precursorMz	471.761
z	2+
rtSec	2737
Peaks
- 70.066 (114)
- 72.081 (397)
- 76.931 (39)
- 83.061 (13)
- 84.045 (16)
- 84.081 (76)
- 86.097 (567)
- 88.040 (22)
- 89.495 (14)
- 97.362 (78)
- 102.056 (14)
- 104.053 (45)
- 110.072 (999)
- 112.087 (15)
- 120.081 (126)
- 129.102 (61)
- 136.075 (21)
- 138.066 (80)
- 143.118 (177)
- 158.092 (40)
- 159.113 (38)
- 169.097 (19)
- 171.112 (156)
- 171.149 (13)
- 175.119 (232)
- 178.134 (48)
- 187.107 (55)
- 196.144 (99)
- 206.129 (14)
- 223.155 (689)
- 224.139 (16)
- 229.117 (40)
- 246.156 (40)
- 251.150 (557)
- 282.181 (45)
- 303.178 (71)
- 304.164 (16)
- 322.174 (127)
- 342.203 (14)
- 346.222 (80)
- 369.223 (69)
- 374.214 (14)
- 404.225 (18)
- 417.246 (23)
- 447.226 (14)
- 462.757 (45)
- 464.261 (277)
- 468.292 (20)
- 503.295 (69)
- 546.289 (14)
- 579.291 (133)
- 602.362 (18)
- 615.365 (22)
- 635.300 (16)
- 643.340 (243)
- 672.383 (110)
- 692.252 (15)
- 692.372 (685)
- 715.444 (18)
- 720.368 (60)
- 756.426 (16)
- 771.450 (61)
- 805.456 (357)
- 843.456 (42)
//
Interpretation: HLLDFAAR
Assignment confidence: 99%
Runners-up: none
Cleavages seen: 6 of 7 | From protein: Regulatory protein, IclR (Pden_0169, A1AYE1) | Order taken from the database: F5-A6
Fragment annotation: 86.097 = imm L/I, 88.040 = imm D, 110.072 = imm H, 112.087 = imm R-NH3, 120.081 = imm F, 158.092 = y1-NH3, 175.119 = y1, 223.155 = a2, 229.117 = internal LD, 246.156 = y2, 251.150 = b2, 342.203 = internal LLD, 346.222 = b3-H2O, 447.226 = internal LDFA, 462.757 = prec-H2O^2, 464.261 = y4, 579.291 = y5, 692.372 = y6, 805.456 = y7
Probable second peptide in the scan: AVVGFVPPR (2+, m/z 471.28): 171.112 = b2, 369.223 = y3, 468.292 = y4, 615.365 = y5, 672.383 = y6, 771.450 = y7

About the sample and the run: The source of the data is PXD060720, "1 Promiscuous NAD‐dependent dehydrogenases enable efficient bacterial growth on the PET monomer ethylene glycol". The biological material was derived from Paracoccus denitrificans SD1. Sample details: material: cells. Digestion was done with trypsin. Tandem mass spectra were obtained on Orbitrap Exploris 480 by means of HCD fragmentation.